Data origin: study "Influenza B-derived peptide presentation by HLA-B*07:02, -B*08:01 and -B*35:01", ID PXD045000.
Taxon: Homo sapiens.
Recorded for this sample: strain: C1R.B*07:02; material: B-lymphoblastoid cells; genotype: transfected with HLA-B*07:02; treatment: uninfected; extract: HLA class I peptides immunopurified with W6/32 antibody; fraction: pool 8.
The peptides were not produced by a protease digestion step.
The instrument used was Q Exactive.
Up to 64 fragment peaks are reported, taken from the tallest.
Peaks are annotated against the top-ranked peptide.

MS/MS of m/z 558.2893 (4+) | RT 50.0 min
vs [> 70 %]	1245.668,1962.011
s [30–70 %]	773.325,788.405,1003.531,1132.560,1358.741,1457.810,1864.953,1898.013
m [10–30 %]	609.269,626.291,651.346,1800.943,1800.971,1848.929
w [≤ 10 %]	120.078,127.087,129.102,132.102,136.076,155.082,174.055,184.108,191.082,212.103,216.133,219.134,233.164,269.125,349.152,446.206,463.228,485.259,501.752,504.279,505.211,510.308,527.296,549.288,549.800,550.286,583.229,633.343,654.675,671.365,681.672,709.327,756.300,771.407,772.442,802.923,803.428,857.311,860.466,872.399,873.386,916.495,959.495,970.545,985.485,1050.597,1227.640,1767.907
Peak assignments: y1 +L at 132.102, y4 +TRD at 504.279, y5 +F at 651.346, y6 +H at 788.405, y7 +K at 916.495, y8 +S at 1003.531, y9 +E at 1132.560, y10 +L at 1245.668, y11 +L at 1358.741, y12 +V at 1457.810, y13++ +M(+15.99) at 802.923, y14 +Y at 1767.907, y15 +P at 1864.953, y16 +P at 1962.011, y16+++ at 654.675, b2 +GP at 155.082, b3 +N at 269.125, b5 +PP at 463.228, b6 +Y at 626.291, b7 +M(+15.99) at 773.325, b8 +V at 872.399, b9 +L at 985.485, y5-H2O at 633.343, y10-H2O at 1227.640, y11-NH3++ at 671.365, y15-CH4SO at 1800.971, y16-CH4SO at 1898.013, b4-NH3 at 349.152, b5-NH3 at 446.206, b6-NH3 at 609.269, b7-CH4SO at 709.327, b7-NH3 at 756.300, a2 at 127.087, internal-PN-CO at 184.108, internal-PN at 212.103, internal-SK at 216.133, internal-PPYM(+15.99) at 505.211, imm F at 120.078, imm Y at 136.076, y13++ isotope at 803.428
Peptide: GPNPPYM(+15.99)VLLESKHFTRDL
Estimated confidence: 0.99
Calculated mass: 2229.1252 Da | Precursor mass error: +1.3 ppm | Bond coverage: 15 of 18 | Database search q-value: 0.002 | From protein: Nicastrin (NCSTN, Q92542) | Residues the ladder does not order: G1-P2, T16-D18